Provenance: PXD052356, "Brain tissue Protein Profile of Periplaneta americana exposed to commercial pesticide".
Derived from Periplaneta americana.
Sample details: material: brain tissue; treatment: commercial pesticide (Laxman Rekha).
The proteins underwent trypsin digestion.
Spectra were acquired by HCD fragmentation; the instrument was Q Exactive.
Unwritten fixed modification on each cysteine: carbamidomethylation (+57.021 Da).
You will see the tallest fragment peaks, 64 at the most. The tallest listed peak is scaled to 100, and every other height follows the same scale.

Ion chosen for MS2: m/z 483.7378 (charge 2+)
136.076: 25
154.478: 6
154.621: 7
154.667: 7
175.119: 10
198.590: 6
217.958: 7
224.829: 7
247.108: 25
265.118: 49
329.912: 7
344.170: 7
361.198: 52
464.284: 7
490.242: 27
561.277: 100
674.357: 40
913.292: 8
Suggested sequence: EYIAEWR (confident)
Modified residues: none | Calculated mass: 965.4607 Da | Error: +0.4 ppm | Intensity explained: 78% | Protein match: Troponin T (TNT, Q9XZ71) | Location: 52-58 | Protein's organism: Periplaneta americana | Residues whose order the peaks leave open: E1-Y2
Peak identities: {"y4": 561.277, "y2": 361.198, "a2": 265.118, "y5": 674.357, "y3": 490.242, "imm Y": 136.076, "y1": 175.119, "y2-NH3": 344.170}